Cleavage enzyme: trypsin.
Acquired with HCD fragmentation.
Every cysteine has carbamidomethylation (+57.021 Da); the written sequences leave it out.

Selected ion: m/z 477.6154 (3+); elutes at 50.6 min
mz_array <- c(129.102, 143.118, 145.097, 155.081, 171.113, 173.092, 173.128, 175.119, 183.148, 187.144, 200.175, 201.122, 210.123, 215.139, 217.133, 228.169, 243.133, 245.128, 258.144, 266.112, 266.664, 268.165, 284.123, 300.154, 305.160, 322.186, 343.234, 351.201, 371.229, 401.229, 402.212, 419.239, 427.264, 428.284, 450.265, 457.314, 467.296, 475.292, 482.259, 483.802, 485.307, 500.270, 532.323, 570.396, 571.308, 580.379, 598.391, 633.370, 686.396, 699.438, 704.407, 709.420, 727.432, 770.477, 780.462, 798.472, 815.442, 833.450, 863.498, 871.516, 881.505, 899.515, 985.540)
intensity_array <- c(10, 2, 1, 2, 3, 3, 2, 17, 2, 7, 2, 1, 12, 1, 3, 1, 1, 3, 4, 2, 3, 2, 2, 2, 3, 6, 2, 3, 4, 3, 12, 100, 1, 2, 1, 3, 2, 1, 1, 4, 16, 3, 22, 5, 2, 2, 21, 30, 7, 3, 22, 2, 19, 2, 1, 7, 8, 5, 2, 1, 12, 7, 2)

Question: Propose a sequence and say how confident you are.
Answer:
  KVSLGLEATLPFR: firm, 99%

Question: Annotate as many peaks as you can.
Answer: LG-CO internal (143.12) | AT-CO internal (145.10) | AT-H2O internal (155.08) | LG internal (171.11) | AT internal (173.09) | SL-CO internal (173.13) | y1 (175.12) | TL-CO internal (187.14) | a2 (200.18) | SL internal (201.12) | y3 2+ (210.12) | TL internal (215.14) | PF-CO internal (217.13) | b2 (228.17) | LE internal (243.13) | PF internal (245.13) | SLG internal (258.14) | y4 2+ (266.66) | GLE internal (300.15) | y2-NH3 (305.16) | y2 (322.19) | SLGL internal (371.23) | y3-H2O (401.23) | y3-NH3 (402.21) | y3 (419.24) | b4 (428.28) | b9 2+ (450.27) | a5 (457.31) | b5-H2O (467.30) | b5 (485.31) | y4 (532.32) | a6 (570.40) | b6-H2O (580.38) | b6 (598.39) | y5 (633.37) | y6-H2O (686.40) | a7 (699.44) | y6 (704.41) | b7-H2O (709.42) | b7 (727.43) | a8 (770.48) | b8-H2O (780.46) | b8 (798.47) | y7-H2O (815.44) | y7 (833.45) | a9 (871.52) | b9-H2O (881.51) | b9 (899.52) | y9-H2O (985.54)

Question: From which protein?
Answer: Protocadherin alpha-C2 (PCDHAC2, Q9Y5I4), residues 399 to 411.

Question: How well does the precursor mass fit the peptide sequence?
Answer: Calculated m/z: 477.6170; error: -3.4 ppm.

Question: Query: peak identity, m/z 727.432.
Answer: The ion observed at m/z 727.432 is b7. It represents the first 7 residues (KVSLGLE), charge 1+.